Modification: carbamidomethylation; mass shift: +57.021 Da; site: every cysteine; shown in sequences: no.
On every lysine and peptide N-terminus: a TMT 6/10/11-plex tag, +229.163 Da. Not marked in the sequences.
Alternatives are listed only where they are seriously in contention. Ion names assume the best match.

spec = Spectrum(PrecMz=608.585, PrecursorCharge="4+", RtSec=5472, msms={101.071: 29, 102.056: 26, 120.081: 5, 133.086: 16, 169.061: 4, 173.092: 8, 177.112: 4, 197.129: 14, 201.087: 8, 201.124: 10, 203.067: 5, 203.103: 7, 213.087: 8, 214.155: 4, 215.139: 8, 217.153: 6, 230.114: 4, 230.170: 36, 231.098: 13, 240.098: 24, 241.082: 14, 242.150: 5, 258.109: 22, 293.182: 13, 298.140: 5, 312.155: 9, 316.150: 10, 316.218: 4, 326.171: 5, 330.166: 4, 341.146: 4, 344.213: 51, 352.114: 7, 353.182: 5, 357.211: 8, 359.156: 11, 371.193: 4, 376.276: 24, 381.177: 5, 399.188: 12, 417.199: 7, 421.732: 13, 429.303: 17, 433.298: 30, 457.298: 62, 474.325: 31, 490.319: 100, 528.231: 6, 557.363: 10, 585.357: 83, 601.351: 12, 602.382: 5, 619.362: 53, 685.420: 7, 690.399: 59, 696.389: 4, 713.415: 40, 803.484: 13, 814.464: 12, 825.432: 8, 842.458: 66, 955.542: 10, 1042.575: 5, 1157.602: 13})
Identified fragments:
376.276: y1
433.298: y2
217.153: y2++
490.319: y3
619.362: y4
690.399: y5
803.484: y6
344.213: b1
457.298: b2
585.357: b3
713.415: b4
842.458: b5
955.542: b6
1042.575: b7
1157.602: b8
601.351: y4-H2O
696.389: b4-NH3
825.432: b5-NH3
316.218: a1
429.303: a2
557.363: a3
685.420: a4
814.464: a5
173.092: int AE-CO
197.129: int LT-H2O
201.087: int AE
201.124: int IS
203.067: int SD
203.103: int TE-CO
213.087: int TE-H2O
214.155: int LQ-CO
215.139: int LT
230.114: int QE-CO
231.098: int TE
240.098: int QE-H2O
242.150: int LQ
258.109: int QE
298.140: int ISD-H2O
312.155: int EIS-H2O
316.150: int ISD
330.166: int EIS
341.146: int TEQ-H2O
353.182: int QEI-H2O
359.156: int TEQ
371.193: int QEI
417.199: int SDLT
101.071: Imm-Q
102.056: Imm-E
230.170: tag ion
Suggested sequence: NLQQEISDLTEQIAEGGK (0.99)
Modifications: only the fixed ones | Backbone bonds with an ion: 14 of 17 | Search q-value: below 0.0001

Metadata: The sample is from Mus musculus. The proteins had been digested by trypsin. Measurements were performed with Q Exactive HF as the instrument.